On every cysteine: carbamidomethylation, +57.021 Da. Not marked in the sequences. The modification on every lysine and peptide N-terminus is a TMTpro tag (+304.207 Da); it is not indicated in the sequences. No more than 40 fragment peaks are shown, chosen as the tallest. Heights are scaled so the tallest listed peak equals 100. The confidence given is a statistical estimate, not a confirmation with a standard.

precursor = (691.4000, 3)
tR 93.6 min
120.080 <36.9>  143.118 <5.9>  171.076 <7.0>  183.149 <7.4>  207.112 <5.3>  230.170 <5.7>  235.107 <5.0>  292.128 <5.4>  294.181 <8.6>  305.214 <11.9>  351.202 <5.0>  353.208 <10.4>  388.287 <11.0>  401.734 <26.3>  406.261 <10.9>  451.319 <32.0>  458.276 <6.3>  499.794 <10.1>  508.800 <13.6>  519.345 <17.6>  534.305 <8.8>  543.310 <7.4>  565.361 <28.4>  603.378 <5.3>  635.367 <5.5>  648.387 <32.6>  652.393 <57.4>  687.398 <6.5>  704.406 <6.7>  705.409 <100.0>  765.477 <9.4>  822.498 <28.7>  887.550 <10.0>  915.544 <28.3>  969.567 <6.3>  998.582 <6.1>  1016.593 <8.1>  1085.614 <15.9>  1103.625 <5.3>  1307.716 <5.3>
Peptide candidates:
* TIEGPLTSFGLSNK 99%
Elemental formula: C81[13C]14H156N18[15N]4O28; Calculated mass: 2071.1811 Da; Precursor mass error: -1.4 ppm; Matched intensity: 77%; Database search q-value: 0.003; Protein match: Apolipoprotein B-100 (APOB, P04114); Protein's organism: Homo sapiens; Precursor neutral mass: 2071.178 Da
Peak identities:
120.080 <36.9>[immonium F]  143.118 <5.9>[?]  171.076 <7.0>[?]  183.149 <7.4>[?]  207.112 <5.3>[int(SF-CO)]  230.170 <5.7>[?]  235.107 <5.0>[int(SF)]  292.128 <5.4>[int(SFG)]  294.181 <8.6>[?]  305.214 <11.9>[tag ion]  351.202 <5.0>[?]  353.208 <10.4>[?]  388.287 <11.0>[?]  401.734 <26.3>[?]  406.261 <10.9>[b1]  451.319 <32.0>[y1]  458.276 <6.3>[?]  499.794 <10.1>[?]  508.800 <13.6>[?]  519.345 <17.6>[b2]  534.305 <8.8>[?]  543.310 <7.4>[?]  565.361 <28.4>[y2]  603.378 <5.3>[?]  635.367 <5.5>[y3-NH3]  648.387 <32.6>[b3]  652.393 <57.4>[y3]  687.398 <6.5>[b4-H2O]  704.406 <6.7>[?]  705.409 <100.0>[b4]  765.477 <9.4>[y4]  822.498 <28.7>[y5]  887.550 <10.0>[a6]  915.544 <28.3>[b6]  969.567 <6.3>[y6]  998.582 <6.1>[b7-H2O]  1016.593 <8.1>[b7]  1085.614 <15.9>[b8-H2O]  1103.625 <5.3>[b8]  1307.716 <5.3>[b10]

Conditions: Taxon: Homo sapiens. Enzymatic digestion was performed using trypsin. MS instrument: Orbitrap Exploris 480 | fragmentation: HCD.